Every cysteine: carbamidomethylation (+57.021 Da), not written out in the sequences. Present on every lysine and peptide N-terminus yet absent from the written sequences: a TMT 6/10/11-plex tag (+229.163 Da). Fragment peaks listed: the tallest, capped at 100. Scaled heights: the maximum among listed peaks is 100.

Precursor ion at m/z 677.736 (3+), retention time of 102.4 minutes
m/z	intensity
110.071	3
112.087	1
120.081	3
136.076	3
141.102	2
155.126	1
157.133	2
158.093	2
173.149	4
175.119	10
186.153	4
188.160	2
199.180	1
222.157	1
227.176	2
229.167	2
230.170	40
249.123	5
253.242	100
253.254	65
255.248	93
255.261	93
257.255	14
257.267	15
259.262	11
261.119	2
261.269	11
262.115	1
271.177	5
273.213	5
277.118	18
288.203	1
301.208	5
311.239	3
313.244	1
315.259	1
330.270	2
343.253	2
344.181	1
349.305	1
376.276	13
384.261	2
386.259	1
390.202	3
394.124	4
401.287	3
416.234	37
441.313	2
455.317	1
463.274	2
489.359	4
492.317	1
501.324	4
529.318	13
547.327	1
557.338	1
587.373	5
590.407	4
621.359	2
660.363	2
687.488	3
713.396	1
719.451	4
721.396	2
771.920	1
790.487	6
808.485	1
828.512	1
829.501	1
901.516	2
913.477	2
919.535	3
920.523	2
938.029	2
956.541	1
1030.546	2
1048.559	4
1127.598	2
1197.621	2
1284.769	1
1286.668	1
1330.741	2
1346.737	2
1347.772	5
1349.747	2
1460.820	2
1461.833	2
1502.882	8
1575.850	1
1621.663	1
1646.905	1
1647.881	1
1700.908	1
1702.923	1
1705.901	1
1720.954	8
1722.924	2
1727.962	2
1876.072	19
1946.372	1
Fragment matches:
230.170,whole tag
416.234,b2+
376.276,y1+
529.318,b3+
1502.882,y9+
790.487,y5+
301.208,b1+
273.213,a1+
489.359,y2+
501.324,a3+
590.407,y3+
719.451,y4+
919.535,y6+
621.359,b7++
901.516,y6-H2O+
721.396,b9++
771.920,b10++
492.317,b5++
808.485,y10++
Proposed peptide: ADIPKEEAETLK
ID confidence: near certain, 99%
Modifications: only the fixed ones
Chemical formula: C82[13C]12H158N17[15N]3O28
Intensity explained: 21%
From protein: Large ribosomal subunit protein bL12m (MGAL_10B083196, A0A8B6DAJ6)
Location: 161-172
Taxon: Mytilus galloprovincialis
Neutral mass: 2030.186 Da
Order not fixed by the main ion series: P4-K5

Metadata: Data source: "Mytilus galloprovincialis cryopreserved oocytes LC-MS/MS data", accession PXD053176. Species: Mytilus galloprovincialis. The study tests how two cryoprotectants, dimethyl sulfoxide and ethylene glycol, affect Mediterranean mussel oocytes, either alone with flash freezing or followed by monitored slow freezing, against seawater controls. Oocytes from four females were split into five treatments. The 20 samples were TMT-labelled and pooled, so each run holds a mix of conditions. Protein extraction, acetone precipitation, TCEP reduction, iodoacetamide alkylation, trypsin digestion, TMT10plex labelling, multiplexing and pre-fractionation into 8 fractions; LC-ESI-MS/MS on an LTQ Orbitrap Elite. Conditions of this sample: material: oocytes; multiplexed conditions: seawater control, DMSO 1.5 M, ethylene glycol 1.5 M, each cryoprotectant with flash freezing or monitored slow freezing; fraction: 3. Digestion: trypsin. The experiment used LTQ Orbitrap Elite as its mass spectrometer.